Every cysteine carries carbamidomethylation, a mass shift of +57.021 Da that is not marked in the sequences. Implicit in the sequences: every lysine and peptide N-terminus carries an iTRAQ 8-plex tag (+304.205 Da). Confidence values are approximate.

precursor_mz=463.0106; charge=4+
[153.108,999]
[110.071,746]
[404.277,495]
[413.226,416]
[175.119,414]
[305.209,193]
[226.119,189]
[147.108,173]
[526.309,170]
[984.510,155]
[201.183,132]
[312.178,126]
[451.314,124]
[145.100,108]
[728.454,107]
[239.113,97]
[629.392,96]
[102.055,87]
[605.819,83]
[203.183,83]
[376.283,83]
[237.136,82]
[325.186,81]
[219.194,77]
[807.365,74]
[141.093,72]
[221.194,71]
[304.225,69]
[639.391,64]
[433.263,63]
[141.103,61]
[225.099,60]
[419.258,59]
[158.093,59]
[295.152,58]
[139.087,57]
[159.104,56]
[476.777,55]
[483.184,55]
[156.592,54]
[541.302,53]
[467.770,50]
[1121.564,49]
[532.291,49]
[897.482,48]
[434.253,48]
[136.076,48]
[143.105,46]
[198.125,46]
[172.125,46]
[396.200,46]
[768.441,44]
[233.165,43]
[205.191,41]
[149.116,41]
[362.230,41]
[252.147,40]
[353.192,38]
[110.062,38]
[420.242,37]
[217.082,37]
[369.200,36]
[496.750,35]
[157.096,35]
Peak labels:
175.12	y1 +R
312.18	y2 +H
156.59	y2²⁺
413.23	y3 +T
526.31	y4 +I
639.39	y5 +L
768.44	y6 +E
897.48	y7 +E
984.51	y8 +S
1121.56	y9 +H
404.28	b1 +V
629.39	b3 +PQ
728.45	b4 +V
433.26	b5²⁺ +H
476.78	b6²⁺ +S
541.30	b7²⁺ +E
605.82	b8²⁺ +E
158.09	y1-NH3
295.15	y2-NH3
396.20	y3-NH3
467.77	b6-H2O²⁺
532.29	b7-H2O²⁺
376.28	a1
198.13	internal PQ-CO
217.08	internal SE
225.10	internal HS
226.12	internal PQ
237.14	internal VH
239.11	internal TH
325.19	internal PQV
483.18	internal HSEE
102.06	imm. E
110.07	imm. H
Sequence: VPQVHSEELITHR (99%)
PTMs: only the fixed ones
Chemical formula: C74[13C]7H133N24[15N]O24
Error: -1.5 ppm
Share of listed intensity explained: 59%

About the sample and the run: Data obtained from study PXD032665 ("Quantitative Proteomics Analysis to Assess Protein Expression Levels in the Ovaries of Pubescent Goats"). Species: Capra hircus. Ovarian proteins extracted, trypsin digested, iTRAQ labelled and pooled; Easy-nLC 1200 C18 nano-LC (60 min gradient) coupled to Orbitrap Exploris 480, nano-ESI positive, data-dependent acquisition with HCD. Experimental condition: strain: Anhui white goat; material: ovary; itraq mix: prepubertal and pubertal ovaries. For digestion, trypsin was used.